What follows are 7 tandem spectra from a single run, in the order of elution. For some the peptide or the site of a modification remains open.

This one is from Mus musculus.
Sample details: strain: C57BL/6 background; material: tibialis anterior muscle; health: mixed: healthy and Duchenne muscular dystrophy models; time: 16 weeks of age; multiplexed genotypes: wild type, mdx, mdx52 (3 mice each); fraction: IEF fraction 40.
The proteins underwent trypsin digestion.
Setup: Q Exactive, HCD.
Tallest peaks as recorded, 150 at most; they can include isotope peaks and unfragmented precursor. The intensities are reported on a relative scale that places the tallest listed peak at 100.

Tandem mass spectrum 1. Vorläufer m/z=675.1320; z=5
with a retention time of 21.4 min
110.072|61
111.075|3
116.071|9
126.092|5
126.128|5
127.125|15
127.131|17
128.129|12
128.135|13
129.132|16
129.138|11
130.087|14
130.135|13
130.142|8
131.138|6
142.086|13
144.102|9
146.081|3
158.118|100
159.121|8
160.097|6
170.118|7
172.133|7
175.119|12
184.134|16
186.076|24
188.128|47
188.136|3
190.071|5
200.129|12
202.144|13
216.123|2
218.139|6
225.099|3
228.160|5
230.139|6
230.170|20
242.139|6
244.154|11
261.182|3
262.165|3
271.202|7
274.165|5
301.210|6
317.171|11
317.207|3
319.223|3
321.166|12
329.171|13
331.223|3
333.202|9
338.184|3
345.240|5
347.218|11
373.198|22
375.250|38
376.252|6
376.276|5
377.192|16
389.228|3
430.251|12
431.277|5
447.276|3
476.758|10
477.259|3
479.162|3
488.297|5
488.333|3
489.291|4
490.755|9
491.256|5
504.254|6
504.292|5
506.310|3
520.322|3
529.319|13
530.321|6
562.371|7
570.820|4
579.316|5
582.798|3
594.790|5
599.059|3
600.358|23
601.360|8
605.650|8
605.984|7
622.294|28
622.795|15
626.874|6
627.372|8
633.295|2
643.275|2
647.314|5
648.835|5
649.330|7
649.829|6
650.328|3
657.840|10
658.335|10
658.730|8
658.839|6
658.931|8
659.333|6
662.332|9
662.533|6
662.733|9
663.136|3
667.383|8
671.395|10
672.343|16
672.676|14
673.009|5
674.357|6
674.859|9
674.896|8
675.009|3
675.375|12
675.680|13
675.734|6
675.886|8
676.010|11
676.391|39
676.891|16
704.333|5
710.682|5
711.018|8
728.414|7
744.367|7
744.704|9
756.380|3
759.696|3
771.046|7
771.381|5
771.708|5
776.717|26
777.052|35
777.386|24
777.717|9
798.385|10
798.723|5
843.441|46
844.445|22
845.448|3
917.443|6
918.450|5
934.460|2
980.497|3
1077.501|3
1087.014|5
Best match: [TMT6plex]-AEVAAGDHPTDAEM[Oxidation]K[TMT6plex]GERN[Deamidated]NVAENQSR (good, 85%)
Calculated monoisotopic mass: 3370.6214 Da
Precursor mass error: +0.7 ppm
Explained intensity: 29%
Backbone bonds with an ion: 15 of 26
Precursor neutral mass: 3370.624 Da
Peak identities:
imm. H	110.07
imm. H isotope	111.08
tag reporter	126.13
tag reporter	127.13
tag reporter	127.13
tag reporter	128.13
tag reporter	128.14
tag reporter	129.13
tag reporter	129.14
tag reporter	130.14
tag reporter	130.14
tag reporter	131.14
y(1)	175.12
intact tag	230.17
b(1)	301.21
b(2)	430.25
b(8) 2+	490.76
b(8) 2+ isotope	491.26
y(4)	504.25
b(3)	529.32
b(3) isotope	530.32
y(10) 2+	594.79
b(4)	600.36
b(4) isotope	601.36
y(5)	633.30
b(11) 2+	647.31
precursor-CH4SO 5+	662.33
precursor-CH4SO 5+ isotope	662.53
precursor-CH4SO 5+ 2nd isotope	662.73
b(5)	671.40
y(6)	704.33
b(6)	728.41
b(7)	843.44
b(7) isotope	844.45
b(7) 2nd isotope	845.45
y(8)	917.44
y(8) isotope	918.45
b(8)	980.50

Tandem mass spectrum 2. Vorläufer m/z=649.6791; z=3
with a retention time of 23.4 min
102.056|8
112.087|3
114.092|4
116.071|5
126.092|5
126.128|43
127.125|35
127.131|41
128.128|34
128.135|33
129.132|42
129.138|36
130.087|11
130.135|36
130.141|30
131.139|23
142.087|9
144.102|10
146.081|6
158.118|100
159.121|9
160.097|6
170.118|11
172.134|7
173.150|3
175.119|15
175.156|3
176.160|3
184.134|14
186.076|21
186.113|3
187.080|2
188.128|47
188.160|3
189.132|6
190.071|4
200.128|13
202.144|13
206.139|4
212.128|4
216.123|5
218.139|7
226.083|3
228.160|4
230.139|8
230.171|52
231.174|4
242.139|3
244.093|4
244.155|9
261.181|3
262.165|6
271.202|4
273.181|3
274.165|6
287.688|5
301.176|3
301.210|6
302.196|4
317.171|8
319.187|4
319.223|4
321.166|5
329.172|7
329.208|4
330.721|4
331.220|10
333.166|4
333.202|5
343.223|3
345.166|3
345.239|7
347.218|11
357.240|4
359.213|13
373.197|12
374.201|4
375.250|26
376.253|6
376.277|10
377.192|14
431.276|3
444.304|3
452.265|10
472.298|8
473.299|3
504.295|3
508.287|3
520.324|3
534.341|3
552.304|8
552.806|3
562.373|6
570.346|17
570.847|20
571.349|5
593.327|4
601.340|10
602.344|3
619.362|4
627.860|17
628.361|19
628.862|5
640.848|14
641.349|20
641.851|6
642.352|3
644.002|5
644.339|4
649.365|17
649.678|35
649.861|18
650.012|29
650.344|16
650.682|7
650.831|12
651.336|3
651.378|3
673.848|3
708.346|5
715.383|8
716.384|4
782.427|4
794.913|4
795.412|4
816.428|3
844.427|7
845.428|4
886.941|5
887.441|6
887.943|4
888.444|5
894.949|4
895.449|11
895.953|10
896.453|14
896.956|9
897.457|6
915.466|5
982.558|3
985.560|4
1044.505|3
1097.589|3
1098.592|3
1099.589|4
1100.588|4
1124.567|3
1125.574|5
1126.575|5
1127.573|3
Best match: [TMT6plex]-ELENEAENEQK[TMT6plex]R (tentative, 40%)
Precursor neutral mass: 1946.015 Da
Peak identities:
imm. E	102.06
imm. R-NH3	112.09
tag reporter	126.13
tag reporter	127.13
tag reporter	127.13
tag reporter	128.13
tag reporter	128.14
tag reporter	129.13
tag reporter	129.14
tag reporter	130.14
tag reporter	130.14
tag reporter	131.14
y(1)	175.12
intact tag	230.17
intact tag isotope	231.17
y(3) 2+	330.72
a(1)	331.22
b(1)	359.21
a(2)	444.30
y(5) 2+	452.27
b(2)	472.30
b(2) isotope	473.30
y(7) 2+	552.30
y(7) 2+ isotope	552.81
b(3)	601.34
b(3) isotope	602.34
precursor-NH3 3+	644.00
precursor-NH3 3+ isotope	644.34
precursor 3+	649.68
precursor 3+ isotope	650.01
precursor 3+ 2nd isotope	650.34
precursor 3+ 3rd isotope	650.68
y(9) 2+	673.85
b(4)	715.38
b(4) isotope	716.38
y(11) 2+	794.91
y(11) 2+ isotope	795.41
a(5)	816.43
b(5)	844.43
b(5) isotope	845.43
b(6)	915.47
b(7)	1044.51

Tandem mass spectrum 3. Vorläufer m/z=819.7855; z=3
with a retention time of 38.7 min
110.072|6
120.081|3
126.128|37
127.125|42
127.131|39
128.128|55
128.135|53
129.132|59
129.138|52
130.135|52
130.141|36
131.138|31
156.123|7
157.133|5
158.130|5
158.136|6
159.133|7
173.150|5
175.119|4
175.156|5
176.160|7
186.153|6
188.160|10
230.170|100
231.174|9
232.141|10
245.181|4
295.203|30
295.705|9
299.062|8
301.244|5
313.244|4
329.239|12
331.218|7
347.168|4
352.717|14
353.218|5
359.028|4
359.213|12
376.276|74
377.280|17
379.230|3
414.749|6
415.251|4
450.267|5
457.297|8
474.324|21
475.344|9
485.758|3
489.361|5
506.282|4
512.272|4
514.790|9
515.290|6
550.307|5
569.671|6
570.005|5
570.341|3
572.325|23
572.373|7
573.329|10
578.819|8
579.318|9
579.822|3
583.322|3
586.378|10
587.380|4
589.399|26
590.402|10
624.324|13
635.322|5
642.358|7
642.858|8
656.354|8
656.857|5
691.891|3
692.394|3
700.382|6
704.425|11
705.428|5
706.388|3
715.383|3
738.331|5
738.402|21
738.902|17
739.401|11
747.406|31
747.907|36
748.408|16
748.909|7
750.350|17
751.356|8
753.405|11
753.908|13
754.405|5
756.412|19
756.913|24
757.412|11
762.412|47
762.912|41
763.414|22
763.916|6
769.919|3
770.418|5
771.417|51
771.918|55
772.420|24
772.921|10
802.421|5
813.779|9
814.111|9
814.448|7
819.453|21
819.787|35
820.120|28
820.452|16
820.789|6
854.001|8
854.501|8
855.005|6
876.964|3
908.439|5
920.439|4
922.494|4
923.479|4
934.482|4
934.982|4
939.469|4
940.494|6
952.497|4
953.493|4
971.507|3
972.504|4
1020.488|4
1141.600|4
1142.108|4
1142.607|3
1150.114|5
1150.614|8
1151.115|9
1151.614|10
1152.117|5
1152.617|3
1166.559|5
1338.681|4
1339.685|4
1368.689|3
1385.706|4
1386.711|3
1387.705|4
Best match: [TMT6plex]-EFEDK[TMT6plex]GFVQVDDGRK[TMT6plex] isolated at M+1 (firm, 99%)
Calculated monoisotopic mass: 2455.3316 Da
Explained intensity: 52%
Backbone bonds with an ion: 9 of 14
Precursor neutral mass: 2456.335 Da (M+1 peak)
Peak identities:
imm. F	120.08
tag reporter	126.13
tag reporter	127.13
tag reporter	127.13
tag reporter	128.13
tag reporter	128.14
tag reporter	129.13
tag reporter	129.14
tag reporter	130.14
tag reporter	130.14
tag reporter	131.14
intact tag	230.17
intact tag isotope	231.17
y(3) 2+	295.20
y(3) 2+ isotope	295.71
a(1)	331.22
y(4) 2+	352.72
y(4) 2+ isotope	353.22
b(1)	359.21
y(1)	376.28
y(1) isotope	377.28
b(2)	506.28
y(7)-H2O 2+	514.79
y(7)-H2O 2+ isotope	515.29
y(3)-NH3	572.37
y(3)	589.40
y(3) isotope	590.40
b(3)	635.32
b(7) 2+	656.35
b(7) 2+ isotope	656.86
y(4)	704.43
y(4) isotope	705.43
b(4)	750.35
b(4) isotope	751.36
b(9) 2+	769.92
b(9) 2+ isotope	770.42
y(5)-NH3	802.42
precursor-NH3 3+	813.78
precursor-NH3 3+ isotope	814.11
precursor-NH3 3+ 2nd isotope	814.45
precursor 3+	819.45
precursor 3+ isotope	819.79
precursor 3+ 2nd isotope	820.12
precursor 3+ 3rd isotope	820.45
y(11) 2+	854.00
y(11) 2+ isotope	854.50
y(11) 2+ 2nd isotope	855.01
b(11) 2+	876.96
b(12) 2+	934.48
b(12) 2+ isotope	934.98

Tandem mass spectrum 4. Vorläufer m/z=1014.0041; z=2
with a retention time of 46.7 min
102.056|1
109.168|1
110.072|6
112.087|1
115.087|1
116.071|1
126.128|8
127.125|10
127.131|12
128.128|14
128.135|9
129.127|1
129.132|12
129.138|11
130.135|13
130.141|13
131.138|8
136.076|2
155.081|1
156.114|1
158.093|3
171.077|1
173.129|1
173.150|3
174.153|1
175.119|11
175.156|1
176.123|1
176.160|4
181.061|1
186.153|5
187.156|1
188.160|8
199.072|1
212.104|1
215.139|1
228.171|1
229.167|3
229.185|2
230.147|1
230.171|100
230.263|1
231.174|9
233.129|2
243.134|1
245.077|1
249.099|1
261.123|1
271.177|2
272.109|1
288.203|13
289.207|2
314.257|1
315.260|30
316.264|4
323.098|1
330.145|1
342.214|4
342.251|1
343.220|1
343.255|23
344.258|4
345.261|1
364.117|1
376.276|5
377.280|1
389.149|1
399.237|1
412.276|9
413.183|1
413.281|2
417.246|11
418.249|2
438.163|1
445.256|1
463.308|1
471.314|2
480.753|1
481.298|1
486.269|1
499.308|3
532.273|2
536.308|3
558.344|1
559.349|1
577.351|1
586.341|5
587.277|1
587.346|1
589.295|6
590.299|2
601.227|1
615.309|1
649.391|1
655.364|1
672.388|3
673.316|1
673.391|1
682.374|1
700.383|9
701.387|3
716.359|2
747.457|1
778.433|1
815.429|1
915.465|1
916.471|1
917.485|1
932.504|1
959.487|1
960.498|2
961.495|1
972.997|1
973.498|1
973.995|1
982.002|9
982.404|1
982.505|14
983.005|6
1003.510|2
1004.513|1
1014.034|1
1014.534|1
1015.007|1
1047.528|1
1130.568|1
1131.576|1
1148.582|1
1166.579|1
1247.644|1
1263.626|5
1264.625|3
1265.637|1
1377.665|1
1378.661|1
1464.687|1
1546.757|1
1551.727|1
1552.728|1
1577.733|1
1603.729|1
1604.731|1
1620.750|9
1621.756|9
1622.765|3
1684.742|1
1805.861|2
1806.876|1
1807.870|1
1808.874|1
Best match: [TMT6plex]-IS[Dehydrated]SSNPYSTVTM[Oxidation]DELR (fair, 65%); alternatively [TMT6plex]-ISS[Dehydrated]SNPYSTVTM[Oxidation]DELR (speculative, 10%); alternatively [TMT6plex]-ISSS[Dehydrated]NPYSTVTM[Oxidation]DELR (speculative, 10%)
Positional isomers that this scan does not fully resolve.
Precursor neutral mass: 2025.994 Da
Peak identities under the best match:
imm. E	102.06
imm. R-NH3	112.09
tag reporter	126.13
tag reporter	127.13
tag reporter	127.13
tag reporter	128.13
tag reporter	128.14
tag reporter	129.13
tag reporter	129.13
tag reporter	129.14
tag reporter	130.14
tag reporter	130.14
tag reporter	131.14
imm. Y	136.08
y(1)-NH3	158.09
y(1)	175.12
y(1) isotope	176.12
intact tag	230.17
intact tag isotope	231.17
y(2)-NH3	271.18
y(2)	288.20
y(2) isotope	289.21
a(1)	315.26
a(1) isotope	316.26
b(1)	343.26
b(1) isotope	344.26
b(1) 2nd isotope	345.26
internal TM[Oxidation]D	364.12
y(3)-H2O	399.24
b(2)	412.28
b(2) isotope	413.28
y(3)	417.25
y(3) isotope	418.25
a(3)	471.31
b(3)-H2O	481.30
b(3)	499.31
y(4)	532.27
a(4)	558.34
a(4) isotope	559.35
b(4)	586.34
b(4) isotope	587.35
y(5)-CH4SO	615.31
a(5)	672.39
a(5) isotope	673.39
b(5)-H2O	682.37
b(5)	700.38
b(5) isotope	701.39
y(6)-CH4SO	716.36
y(7)-CH4SO	815.43
y(8)-CH4SO	916.47
a(7)	932.50
b(7)	960.50
b(7) isotope	961.50
precursor-CH4SO 2+	982.00
precursor-CH4SO 2+ isotope	982.51
precursor-CH4SO 2+ 2nd isotope	983.01
y(9)-CH4SO	1003.51
y(9)-CH4SO isotope	1004.51
b(8)	1047.53
b(9)-H2O	1130.57
b(9)-H2O isotope	1131.58
b(9)	1148.58
b(10)	1247.64
y(11)-CH4SO	1263.63
y(11)-CH4SO isotope	1264.63
y(11)-CH4SO 2nd isotope	1265.64
y(12)-CH4SO	1377.67
y(12)-CH4SO isotope	1378.66
b(13)-CH4SO	1546.76
y(14)-CH4SO	1551.73
y(14)-CH4SO isotope	1552.73
y(15)-CH4SO	1620.75
y(15)-CH4SO isotope	1621.76
y(15)-CH4SO 2nd isotope	1622.77
y(15)	1684.74

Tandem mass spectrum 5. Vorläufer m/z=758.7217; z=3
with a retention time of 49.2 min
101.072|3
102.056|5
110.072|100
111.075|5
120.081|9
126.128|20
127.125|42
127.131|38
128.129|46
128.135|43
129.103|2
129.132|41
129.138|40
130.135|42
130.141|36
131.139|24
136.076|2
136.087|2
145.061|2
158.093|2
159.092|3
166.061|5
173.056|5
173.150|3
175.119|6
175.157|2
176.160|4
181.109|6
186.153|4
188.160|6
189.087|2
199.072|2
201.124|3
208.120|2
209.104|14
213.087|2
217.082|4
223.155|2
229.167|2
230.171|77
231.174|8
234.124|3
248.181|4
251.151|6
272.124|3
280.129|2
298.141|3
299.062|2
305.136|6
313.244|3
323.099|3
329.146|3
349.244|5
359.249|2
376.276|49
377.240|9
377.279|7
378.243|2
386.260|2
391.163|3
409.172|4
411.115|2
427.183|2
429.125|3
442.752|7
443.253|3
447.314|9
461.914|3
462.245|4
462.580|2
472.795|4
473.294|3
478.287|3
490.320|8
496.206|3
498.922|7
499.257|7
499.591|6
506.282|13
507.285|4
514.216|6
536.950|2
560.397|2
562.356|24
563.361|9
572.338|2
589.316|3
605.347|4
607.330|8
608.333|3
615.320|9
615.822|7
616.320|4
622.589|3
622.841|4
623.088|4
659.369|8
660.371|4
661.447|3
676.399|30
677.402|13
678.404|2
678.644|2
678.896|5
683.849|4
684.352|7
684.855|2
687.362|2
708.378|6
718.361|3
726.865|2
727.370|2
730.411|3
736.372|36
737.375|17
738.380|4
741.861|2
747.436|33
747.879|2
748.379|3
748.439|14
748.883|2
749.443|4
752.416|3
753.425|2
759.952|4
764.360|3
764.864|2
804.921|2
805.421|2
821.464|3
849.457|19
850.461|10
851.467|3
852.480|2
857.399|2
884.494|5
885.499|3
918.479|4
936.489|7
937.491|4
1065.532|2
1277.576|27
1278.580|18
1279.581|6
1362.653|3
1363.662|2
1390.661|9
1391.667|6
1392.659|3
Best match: [TMT6plex]-FETEISED[Dehydrated]DIHANWK[TMT6plex] (tentative, 45%); alternatively [TMT6plex]-FETEISEDD[Dehydrated]IHANWK[TMT6plex] (tentative, 45%)
Positional isomers that this scan does not fully resolve.
Precursor neutral mass: 2273.143 Da
Peak identities under the best match:
imm. E	102.06
imm. H	110.07
imm. H isotope	111.08
imm. F	120.08
tag reporter	126.13
tag reporter	127.13
tag reporter	127.13
tag reporter	128.13
tag reporter	128.14
tag reporter	129.13
tag reporter	129.14
tag reporter	130.14
tag reporter	130.14
tag reporter	131.14
imm. W	159.09
internal HA-CO	181.11
internal SE-CO	189.09
internal SE-H2O	199.07
internal IS	201.12
internal HA	209.10
internal SE	217.08
internal IH-CO	223.16
intact tag	230.17
intact tag isotope	231.17
internal IH	251.15
a(1)	349.24
y(1)-NH3	359.25
y(1)	376.28
b(1)	377.24
y(1) isotope	377.28
b(1) isotope	378.24
internal ISED[Dehydrated]	427.18
internal SED[Dehydrated]D	429.13
y(5) 2+	442.75
y(5) 2+ isotope	443.25
a(2)	478.29
b(2)	506.28
b(2) isotope	507.29
y(2)	562.36
y(2) isotope	563.36
b(3)-H2O	589.32
b(3)	607.33
b(3) isotope	608.33
y(3)-NH3	659.37
y(3)-NH3 isotope	660.37
y(3)	676.40
y(3) isotope	677.40
y(3) 2nd isotope	678.40
a(4)	708.38
b(4)-H2O	718.36
y(4)-NH3	730.41
b(4)	736.37
b(4) isotope	737.38
b(4) 2nd isotope	738.38
y(4)	747.44
y(4) isotope	748.44
y(4) 2nd isotope	749.44
b(11) 2+	764.36
b(11) 2+ isotope	764.86
a(5)	821.46
b(5)	849.46
b(5) isotope	850.46
b(5) 2nd isotope	851.47
y(5)	884.49
y(5) isotope	885.50
b(6)-H2O	918.48
b(6)	936.49
b(6) isotope	937.49
b(7)	1065.53
b(9)	1277.58
b(9) isotope	1278.58
b(9) 2nd isotope	1279.58
b(10)	1390.66
b(10) isotope	1391.67
b(10) 2nd isotope	1392.66

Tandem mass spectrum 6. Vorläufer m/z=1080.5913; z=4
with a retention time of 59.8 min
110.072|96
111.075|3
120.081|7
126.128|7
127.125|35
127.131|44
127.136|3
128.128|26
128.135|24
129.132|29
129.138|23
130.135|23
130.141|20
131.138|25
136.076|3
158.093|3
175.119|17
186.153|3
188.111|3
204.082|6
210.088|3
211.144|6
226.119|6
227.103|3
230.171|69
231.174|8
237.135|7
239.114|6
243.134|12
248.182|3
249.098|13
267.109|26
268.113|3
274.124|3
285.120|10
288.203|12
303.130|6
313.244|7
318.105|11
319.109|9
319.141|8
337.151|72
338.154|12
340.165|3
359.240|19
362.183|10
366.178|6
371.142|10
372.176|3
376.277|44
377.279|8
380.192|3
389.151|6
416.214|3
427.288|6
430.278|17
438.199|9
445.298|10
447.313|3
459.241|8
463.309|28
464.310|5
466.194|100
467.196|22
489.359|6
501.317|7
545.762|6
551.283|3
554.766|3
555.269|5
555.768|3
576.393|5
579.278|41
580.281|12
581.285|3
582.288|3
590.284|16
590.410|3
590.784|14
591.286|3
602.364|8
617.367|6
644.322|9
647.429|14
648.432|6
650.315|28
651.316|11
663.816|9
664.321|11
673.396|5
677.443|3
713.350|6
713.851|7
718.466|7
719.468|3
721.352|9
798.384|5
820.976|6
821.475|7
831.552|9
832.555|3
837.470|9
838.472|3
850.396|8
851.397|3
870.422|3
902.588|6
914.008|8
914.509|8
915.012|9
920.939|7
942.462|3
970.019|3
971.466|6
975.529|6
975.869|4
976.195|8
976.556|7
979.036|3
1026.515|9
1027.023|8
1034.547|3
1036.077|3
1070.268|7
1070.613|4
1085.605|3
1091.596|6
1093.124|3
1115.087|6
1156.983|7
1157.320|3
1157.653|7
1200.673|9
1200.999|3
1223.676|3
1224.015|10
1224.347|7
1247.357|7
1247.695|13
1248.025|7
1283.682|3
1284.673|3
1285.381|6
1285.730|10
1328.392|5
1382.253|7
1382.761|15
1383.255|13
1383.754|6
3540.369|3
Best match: [TMT6plex]-VHELAAEFISK[Succinyl]PQNLEILEGEK[TMT6plex]AEFVC[Carbamidomethyl]TISK[TMT6plex] isolated at M+2 (tentative, 40%)
Precursor neutral mass: 4318.336 Da (M+2 peak)
Peak identities:
imm. H	110.07
imm. H isotope	111.08
imm. F	120.08
tag reporter	126.13
tag reporter	127.13
tag reporter	127.13
tag reporter	127.14
tag reporter	128.13
tag reporter	128.14
tag reporter	129.13
tag reporter	129.14
tag reporter	130.14
tag reporter	130.14
tag reporter	131.14
intact tag	230.17
intact tag isotope	231.17
internal HEL-H2O	362.18
y(1)	376.28
y(1) isotope	377.28
internal HEL	380.19
y(2)-H2O	445.30
y(2)	463.31
y(2) isotope	464.31
y(3)	576.39
internal PQNLE	582.29
y(4)	677.44
y(10) 2+	820.98
y(10) 2+ isotope	821.48
y(5)	837.47
y(5) isotope	838.47
y(12) 2+	914.01
y(12) 2+ isotope	914.51
y(12) 2+ 2nd isotope	915.01
y(13)-NH3 2+	970.02
y(9)	1283.68
y(29) 3+	1284.67
y(20) 2+	1382.25
y(20) 2+ isotope	1382.76
y(20) 2+ 2nd isotope	1383.26
y(20) 2+ 3rd isotope	1383.75

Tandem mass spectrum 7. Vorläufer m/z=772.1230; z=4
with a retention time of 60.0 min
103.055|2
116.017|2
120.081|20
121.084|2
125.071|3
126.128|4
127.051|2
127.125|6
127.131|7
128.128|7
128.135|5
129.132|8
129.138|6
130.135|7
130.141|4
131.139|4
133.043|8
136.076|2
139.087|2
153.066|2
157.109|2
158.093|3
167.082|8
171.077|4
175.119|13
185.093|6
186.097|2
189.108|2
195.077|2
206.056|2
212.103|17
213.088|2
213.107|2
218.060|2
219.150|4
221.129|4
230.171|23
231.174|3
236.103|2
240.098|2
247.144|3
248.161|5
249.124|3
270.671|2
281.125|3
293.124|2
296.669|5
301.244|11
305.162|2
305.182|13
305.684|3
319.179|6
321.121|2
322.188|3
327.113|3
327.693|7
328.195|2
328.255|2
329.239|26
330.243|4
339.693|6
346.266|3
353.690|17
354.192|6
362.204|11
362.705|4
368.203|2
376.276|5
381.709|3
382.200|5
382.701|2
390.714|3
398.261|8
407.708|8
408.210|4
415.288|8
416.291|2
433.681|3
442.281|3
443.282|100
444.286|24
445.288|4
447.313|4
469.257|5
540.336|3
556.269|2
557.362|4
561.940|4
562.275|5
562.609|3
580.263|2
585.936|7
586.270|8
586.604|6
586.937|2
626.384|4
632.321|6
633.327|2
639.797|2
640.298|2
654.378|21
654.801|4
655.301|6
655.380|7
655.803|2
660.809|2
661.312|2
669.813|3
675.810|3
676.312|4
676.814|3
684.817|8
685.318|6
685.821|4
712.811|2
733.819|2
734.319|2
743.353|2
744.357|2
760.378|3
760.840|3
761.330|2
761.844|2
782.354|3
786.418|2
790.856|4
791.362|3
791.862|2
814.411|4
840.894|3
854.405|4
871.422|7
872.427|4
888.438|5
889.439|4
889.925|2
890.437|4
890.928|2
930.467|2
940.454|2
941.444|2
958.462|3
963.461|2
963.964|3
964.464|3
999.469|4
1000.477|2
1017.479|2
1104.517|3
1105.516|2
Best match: [TMT6plex]-VNPNC[Carbamidomethyl]GSTTFVVPDLISEQQYFFR with a calcium ion in place of two protons (+37.947 Da); the site is not settled (good, 90%)
Precursor neutral mass: 3084.463 Da
Peak identities:
imm. F	120.08
imm. F isotope	121.08
tag reporter	126.13
tag reporter	127.13
tag reporter	127.13
tag reporter	128.13
tag reporter	128.14
tag reporter	129.13
tag reporter	129.14
tag reporter	130.14
tag reporter	130.14
tag reporter	131.14
imm. C(cam)	133.04
imm. Y	136.08
y(1)-H2O	157.11
y(1)-NH3	158.09
y(1)	175.12
internal NP	212.10
internal NP isotope	213.11
internal C[Carbamidomethyl]G	218.06
internal FV-CO	219.15
internal TF-CO	221.13
intact tag	230.17
intact tag isotope	231.17
internal FV	247.14
internal TF	249.12
a(1)	301.24
y(2)-NH3	305.16
y(2)	322.19
b(1)	329.24
b(1) isotope	330.24
a(2)	415.29
a(2) isotope	416.29
b(2)	443.28
b(2) isotope	444.29
b(2) 2nd isotope	445.29
y(3)	469.26
b(3)	540.34
internal QYFF	586.27
a(4)	626.38
y(4)	632.32
y(4) isotope	633.33
b(4)	654.38
b(4) isotope	655.38
y(11)-NH3 2+	733.82
y(11)-NH3 2+ isotope	734.32
y(5)-NH3	743.35
y(5)-NH3 isotope	744.36
y(5)	760.38
a(5)	786.42
y(12) 2+	790.86
y(12) 2+ isotope	791.36
y(12) 2+ 2nd isotope	791.86
b(5)	814.41
b(6)-NH3	854.41
y(6)	888.44
y(6) isotope	889.44
y(14) 2+	889.93
y(6) 2nd isotope	890.44
a(7)	930.47
b(7)-H2O	940.45
b(7)-NH3	941.44
b(7)	958.46
y(15) 2+	963.46
y(15) 2+ isotope	963.96
y(15) 2+ 2nd isotope	964.46
y(7)-H2O	999.47
y(7)-H2O isotope	1000.48
y(7)	1017.48
y(8)	1104.52
y(8) isotope	1105.52